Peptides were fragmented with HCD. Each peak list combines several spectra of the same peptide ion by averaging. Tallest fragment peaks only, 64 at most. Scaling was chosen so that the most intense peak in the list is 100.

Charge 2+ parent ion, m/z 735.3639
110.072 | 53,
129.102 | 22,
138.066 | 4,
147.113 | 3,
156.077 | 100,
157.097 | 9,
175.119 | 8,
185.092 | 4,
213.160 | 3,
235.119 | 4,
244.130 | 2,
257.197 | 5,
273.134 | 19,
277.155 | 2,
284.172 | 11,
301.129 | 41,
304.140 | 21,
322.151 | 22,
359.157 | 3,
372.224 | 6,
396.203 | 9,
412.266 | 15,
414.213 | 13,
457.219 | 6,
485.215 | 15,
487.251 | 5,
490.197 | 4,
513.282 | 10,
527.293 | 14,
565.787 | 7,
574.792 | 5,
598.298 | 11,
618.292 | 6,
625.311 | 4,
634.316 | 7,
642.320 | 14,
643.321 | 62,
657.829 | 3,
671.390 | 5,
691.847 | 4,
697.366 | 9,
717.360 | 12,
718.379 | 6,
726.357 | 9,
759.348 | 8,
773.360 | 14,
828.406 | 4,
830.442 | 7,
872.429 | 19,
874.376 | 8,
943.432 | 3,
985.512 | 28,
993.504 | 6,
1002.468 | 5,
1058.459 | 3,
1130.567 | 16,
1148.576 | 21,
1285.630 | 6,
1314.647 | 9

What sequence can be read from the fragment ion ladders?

The precursor at m/z 735.3639 with charge 2+ has a neutral mass of 1468.713 Da.

y-ion ladder, read starting at the C-terminus, from H2O plus a proton (19.018):
y1 156.077: +137.059 = H
y2 284.172: +128.095 = K
y3 412.266: +128.094 = K
y4 527.293: +115.027 = D
y5 642.320: +115.027 = a gap consistent with D
y6 773.360: +131.040 = M
y7 872.429: +99.069 = V
y8 985.512: +113.083 = L/I
y9 1148.576: +163.064 = Y
y10 1285.630: +137.054 = H
Gap from the last y ion to MH+: 184.09 = a gap that could be P + S

The b ions, taken from the N-terminus, build up from a proton (1.007):
b2 185.092: +184.085 = a gap that could be P + S
b3 322.151: +137.059 = H
b4 485.215: +163.064 = Y
b5 598.298: +113.083 = L/I
b6 697.366: +99.068 = V
b7 828.406: +131.040 = M
b8 943.432: +115.026 = a gap consistent with D
b9 1058.459: +115.027 = D
b11 1314.647: +256.188 = a gap consistent with K + K
Gap between the last b ion and the whole peptide (MH+, less water): 137.06 = H

From these steps alone: [184.085 Da]HYLVM[115.026 Da]DKKH. L is written for L/I.

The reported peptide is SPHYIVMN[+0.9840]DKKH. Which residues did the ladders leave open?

The gap of 184.085 is SP, calculated 184.085.
The gap of 115.026 is N[+0.9840], calculated 115.027.
Calculated mass 1468.713 Da; observed 1468.713 Da.

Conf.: 0.99
Identified fragments:
* 156.077 = y(1)
* 643.321 = y(10)^2+
* 110.072 = immonium H
* 301.129 = internal HY
* 985.512 = y(8)
* 322.151 = b(3)
* 1148.576 = y(9)
* 304.140 = b(3)-H2O
* 273.134 = internal HY-CO
* 872.429 = y(7)
* 1130.567 = y(9)-H2O
* 485.215 = b(4)
* 412.266 = y(3)
* 773.360 = y(6)
* 642.320 = y(5)
* 527.293 = y(4)
* 414.213 = internal HYI
* 284.172 = y(2)
* 598.298 = b(5)
* 513.282 = internal HYIV
* 1314.647 = b(11)
* 697.366 = b(6)
* 726.357 = p-H2O^2+
* 157.097 = a(2)
* 565.787 = y(9)-H2O^2+
* 634.316 = y(10)-H2O^2+
* 1285.630 = y(10)
* 457.219 = a(4)
* 372.224 = internal DKK
* 257.197 = internal KK
* 487.251 = internal N[+0.9840]DKK
* 574.792 = y(9)^2+
* 490.197 = internal MN[+0.9840]DK
* 235.119 = internal PH
* 828.406 = b(7)
* 185.092 = b(2)
* 691.847 = y(11)^2+
* 138.066 = y(1)-H2O
* 657.829 = b(11)^2+
* 1058.459 = b(9)
* 943.432 = b(8)
* 213.160 = internal IV
* 359.157 = internal N[+0.9840]DK
* 244.130 = internal DK
* 277.155 = internal YI